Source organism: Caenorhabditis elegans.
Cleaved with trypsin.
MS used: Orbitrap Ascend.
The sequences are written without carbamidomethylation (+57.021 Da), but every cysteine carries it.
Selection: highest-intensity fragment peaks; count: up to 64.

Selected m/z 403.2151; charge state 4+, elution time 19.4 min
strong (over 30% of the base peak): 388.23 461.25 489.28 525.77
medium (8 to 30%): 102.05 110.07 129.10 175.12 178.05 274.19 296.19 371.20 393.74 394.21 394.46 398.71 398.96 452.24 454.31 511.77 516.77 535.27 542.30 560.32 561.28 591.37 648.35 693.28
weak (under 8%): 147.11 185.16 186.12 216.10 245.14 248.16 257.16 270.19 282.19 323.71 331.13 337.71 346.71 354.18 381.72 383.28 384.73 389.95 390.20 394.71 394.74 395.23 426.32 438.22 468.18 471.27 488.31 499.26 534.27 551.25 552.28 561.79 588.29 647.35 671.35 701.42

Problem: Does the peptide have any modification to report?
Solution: No, none to report.

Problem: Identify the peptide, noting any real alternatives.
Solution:
* RLLAHTNDEATNVR: 0.99

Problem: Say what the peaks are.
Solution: 102.05: imm. E | 110.07: imm. H | 175.12: y1 | 216.10: internal TN | 245.14: y4²⁺ | 257.16: y2-NH3 | 270.19: b2 | 274.19: y2 | 296.19: b5²⁺ | 331.13: internal TND | 337.71: b6-H2O²⁺ | 346.71: b6²⁺ | 371.20: y3-NH3 | 383.28: b3 | 388.23: y3 | 398.71: parent-H2O⁴⁺ | 398.96: parent-NH3⁴⁺ | 426.32: a4 | 452.24: b8-H2O²⁺ | 454.31: b4 | 461.25: b8²⁺ | 468.18: internal HTND | 471.27: y4-H2O | 489.28: y4 | 516.77: b9-H2O²⁺ | 525.77: b9²⁺ | 542.30: y5-H2O | 552.28: b10-H2O²⁺ | 560.32: y5 | 591.37: b5 | 671.35: y6-H2O

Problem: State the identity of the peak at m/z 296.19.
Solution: At m/z 296.19 the ion is b5²⁺, which denotes the first 5 residues (RLLAH), charge 2+.

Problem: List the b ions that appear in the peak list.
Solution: b2, b3, b4, b5, b6, b8 and b9.

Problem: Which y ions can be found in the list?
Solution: y1, y2, y3, y4 and y5.

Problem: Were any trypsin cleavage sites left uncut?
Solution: 1 in total, after R1.